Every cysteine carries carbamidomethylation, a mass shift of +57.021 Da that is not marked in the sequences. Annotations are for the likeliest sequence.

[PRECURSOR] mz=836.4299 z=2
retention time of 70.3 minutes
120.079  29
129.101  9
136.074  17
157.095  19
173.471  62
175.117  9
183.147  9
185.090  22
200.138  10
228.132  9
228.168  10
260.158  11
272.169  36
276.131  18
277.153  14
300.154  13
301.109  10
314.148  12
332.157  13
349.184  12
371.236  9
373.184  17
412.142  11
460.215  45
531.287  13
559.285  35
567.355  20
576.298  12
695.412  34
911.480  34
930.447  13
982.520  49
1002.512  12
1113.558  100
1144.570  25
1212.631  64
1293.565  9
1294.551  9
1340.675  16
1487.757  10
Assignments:
m/z 175.117: y1
m/z 272.169: y2
m/z 371.236: y3
m/z 567.355: y5
m/z 695.412: y6
m/z 911.480: y8
m/z 982.520: y9
m/z 1113.558: y10
m/z 1212.631: y11
m/z 1340.675: y12
m/z 1487.757: y13
m/z 185.090: b2
m/z 332.157: b3
m/z 460.215: b4
m/z 559.285: b5
m/z 314.148: b3-H2O
m/z 157.095: a2
m/z 531.287: a5
m/z 200.138: int(QV-CO)
m/z 228.132: int(QV)
m/z 276.131: int(FQ)
m/z 373.184: int(PFQ)
m/z 120.079: immonium F
Peptide: SPFQVMATDQPVVPR
Confidence: high
Calculated mass: 1670.8450 Da
Precursor mass error: +0.1 ppm
Matched intensity: 71%
Backbone bonds with an ion: 11 of 14
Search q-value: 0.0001
Source protein: Filamin-C-like isoform X2 (ROHU_002527, A0A498NCY2)
Residues: 1726-1740
Species: Labeo rohita
Measured neutral mass: 1670.845 Da

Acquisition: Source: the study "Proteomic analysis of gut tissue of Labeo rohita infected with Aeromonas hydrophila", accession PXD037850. Species of origin: Labeo rohita. Recorded for this sample: material: intestine tissue; treatment: vehicle (PBS injection); time: 48 hours post infection. Enzyme used for proteolysis: trypsin. Setup: Orbitrap Fusion, HCD.